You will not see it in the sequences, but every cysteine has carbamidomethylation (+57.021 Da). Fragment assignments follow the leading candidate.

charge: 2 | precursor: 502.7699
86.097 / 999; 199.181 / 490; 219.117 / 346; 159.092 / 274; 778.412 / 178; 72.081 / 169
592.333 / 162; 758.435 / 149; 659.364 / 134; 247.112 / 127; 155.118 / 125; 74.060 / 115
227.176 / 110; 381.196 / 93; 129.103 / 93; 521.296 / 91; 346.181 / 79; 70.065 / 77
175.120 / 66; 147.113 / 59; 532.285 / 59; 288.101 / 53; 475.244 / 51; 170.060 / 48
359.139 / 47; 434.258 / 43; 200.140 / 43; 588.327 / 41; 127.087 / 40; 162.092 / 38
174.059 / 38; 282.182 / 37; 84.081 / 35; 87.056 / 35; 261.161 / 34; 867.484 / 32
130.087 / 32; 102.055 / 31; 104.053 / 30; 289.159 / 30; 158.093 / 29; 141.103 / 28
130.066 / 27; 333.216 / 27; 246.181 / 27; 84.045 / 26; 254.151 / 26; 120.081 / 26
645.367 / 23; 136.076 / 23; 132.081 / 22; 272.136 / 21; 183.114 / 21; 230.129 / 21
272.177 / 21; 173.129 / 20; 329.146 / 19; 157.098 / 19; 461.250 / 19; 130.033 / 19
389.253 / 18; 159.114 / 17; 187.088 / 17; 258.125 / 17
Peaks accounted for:
72.081: imm V
86.097: imm L/I
87.056: imm N
104.053: imm M
158.093: y1-NH3
159.092: imm W
175.120: y1
183.114: b2-CH4SO
219.117: a2
247.112: b2
272.136: y2-NH3
282.182: b3-CH4SO
289.159: y2
346.181: b3
475.244: y3
588.327: y4
659.364: y5
758.435: y6
Peptide: M[Oxidation]VVALWNR
How sure: 99%
Modified residues: oxidation on M1
Chemical formula: C45H73N13O11S
Monoisotopic mass: 1003.5273 Da
Mass error: -2.1 ppm
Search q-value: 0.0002
Precursor neutral mass: 1003.525 Da
Residues whose order the peaks leave open: M1-V2

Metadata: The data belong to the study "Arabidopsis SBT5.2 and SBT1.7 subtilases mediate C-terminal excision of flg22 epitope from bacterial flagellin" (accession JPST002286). Sample conditions: organism: Arabidopsis thaliana; strain: Columbia; material: submerged culture medium; genotype: wild type; medium: B5 liquid medium with 1% sucrose; extract: Lys-C/trypsin digest. Digestion: trypsin. The peptide ions were fragmented by HCD; the mass spectrometer was Q Exactive.